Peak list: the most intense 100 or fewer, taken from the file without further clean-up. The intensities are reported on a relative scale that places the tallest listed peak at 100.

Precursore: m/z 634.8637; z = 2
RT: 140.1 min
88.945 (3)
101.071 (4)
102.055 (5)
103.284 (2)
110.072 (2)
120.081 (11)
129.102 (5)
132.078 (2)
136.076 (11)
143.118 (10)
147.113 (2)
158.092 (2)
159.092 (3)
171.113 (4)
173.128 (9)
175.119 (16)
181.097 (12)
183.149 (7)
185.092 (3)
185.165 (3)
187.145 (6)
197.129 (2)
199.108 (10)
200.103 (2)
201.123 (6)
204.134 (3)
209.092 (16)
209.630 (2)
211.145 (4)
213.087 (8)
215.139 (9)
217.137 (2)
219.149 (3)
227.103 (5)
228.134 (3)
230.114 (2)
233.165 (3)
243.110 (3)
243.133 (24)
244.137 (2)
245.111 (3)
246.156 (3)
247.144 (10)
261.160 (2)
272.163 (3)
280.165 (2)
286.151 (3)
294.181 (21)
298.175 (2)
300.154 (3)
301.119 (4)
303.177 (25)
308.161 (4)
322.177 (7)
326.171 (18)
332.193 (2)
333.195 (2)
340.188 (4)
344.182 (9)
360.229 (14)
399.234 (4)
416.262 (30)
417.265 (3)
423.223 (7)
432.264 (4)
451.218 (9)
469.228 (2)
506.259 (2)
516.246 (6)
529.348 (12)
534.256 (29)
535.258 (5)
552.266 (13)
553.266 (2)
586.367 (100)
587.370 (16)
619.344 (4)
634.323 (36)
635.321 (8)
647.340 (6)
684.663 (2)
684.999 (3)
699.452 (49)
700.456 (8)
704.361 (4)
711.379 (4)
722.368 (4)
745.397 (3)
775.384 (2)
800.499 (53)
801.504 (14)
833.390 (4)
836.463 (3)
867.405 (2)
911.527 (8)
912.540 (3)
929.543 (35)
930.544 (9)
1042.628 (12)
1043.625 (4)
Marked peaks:
- y6, 586.367
- y8, 800.499
- y7, 699.452
- y9, 929.543
- y4, 416.262
- y3, 303.177
- int. IE, 243.133
- int. IET-H2O, 326.171
- b2-H2O, 209.092
- y1, 175.119
- y6 isotope, 587.370
- y8 isotope, 801.504
- b5-H2O, 552.266
- y10, 1042.628
- y5, 529.348
- a2, 199.108
- int. IG-CO, 143.118
- int. IET, 344.182
- b4-H2O, 451.218
- y9 isotope, 930.544
- int. TI, 215.139
- y7 isotope, 700.456
- y9-H2O, 911.527
- int. PI-CO, 183.149
- b3-H2O, 322.177
- int. TI-CO, 187.145
- b2, 227.103
- a1, 102.055
- int. IG, 171.113
- int. PI, 211.145
- y10 isotope, 1043.625
- y4-NH3, 399.234
- b3, 340.188
- b7-H2O, 722.368
- y3-NH3, 286.151
- y2, 246.156
- y4 isotope, 417.265
- int. IE isotope, 244.137
- y1-NH3, 158.092
- b5-H2O isotope, 553.266
- int. TI-H2O, 197.129
- b4, 469.228
Best match: EPIETIGIIGAR, 99%

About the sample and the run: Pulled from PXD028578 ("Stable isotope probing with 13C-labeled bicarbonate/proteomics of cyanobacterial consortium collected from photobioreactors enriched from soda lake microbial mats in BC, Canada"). Source species: Phormidium sp. OSCR. Recorded for this sample: material: cell pellet; treatment: 13C-bicarbonate (2% 13C); setting: stirred photobioreactor, 16:8 h light:dark. Proteins were proteolysed with trypsin. MS/MS on Q Exactive, fragmentation by HCD.